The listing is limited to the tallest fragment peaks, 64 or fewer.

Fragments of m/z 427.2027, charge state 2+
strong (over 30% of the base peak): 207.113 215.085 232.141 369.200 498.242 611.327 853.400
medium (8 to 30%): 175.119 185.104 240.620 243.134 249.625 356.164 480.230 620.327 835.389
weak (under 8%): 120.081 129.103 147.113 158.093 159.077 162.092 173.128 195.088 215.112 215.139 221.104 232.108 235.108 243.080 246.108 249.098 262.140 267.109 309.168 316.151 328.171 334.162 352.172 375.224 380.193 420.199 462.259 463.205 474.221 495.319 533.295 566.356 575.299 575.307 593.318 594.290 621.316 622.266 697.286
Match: C[Pyro-carbamidomethyl]VLEHGR, probability 75%
Neutral mass: 852.391 Da
Interpreted peaks:
- 158.093: y1-NH3
- 175.119: y1
- 195.088: int. HG
- 215.085: a2
- 215.112: y2-NH3
- 215.139: int. LE-CO
- 232.141: y2
- 240.620: y4-H2O++
- 243.080: b2
- 243.134: int. LE
- 249.098: int. EH-H2O
- 249.625: y4++
- 267.109: int. EH
- 328.171: a3
- 352.172: y3-NH3
- 356.164: b3
- 369.200: y3
- 380.193: int. LEH
- 480.230: y4-H2O
- 498.242: y4
- 593.318: y5-H2O
- 611.327: y5
- 622.266: b5
- 853.400: precursor

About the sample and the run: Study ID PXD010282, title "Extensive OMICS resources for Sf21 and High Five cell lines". The study covers Spodoptera frugiperda and Trichoplusia ni. Recorded for this sample: strain: High Five; material: cells; extract: tryptic peptides, high pH reversed-phase prefractionated; method: MaxQuant Andromeda peak list, HCD FTMS. Enzymatic digestion was performed using trypsin. Where isotope peaks gave a fragment's charge, it was converted to its singly charged m/z.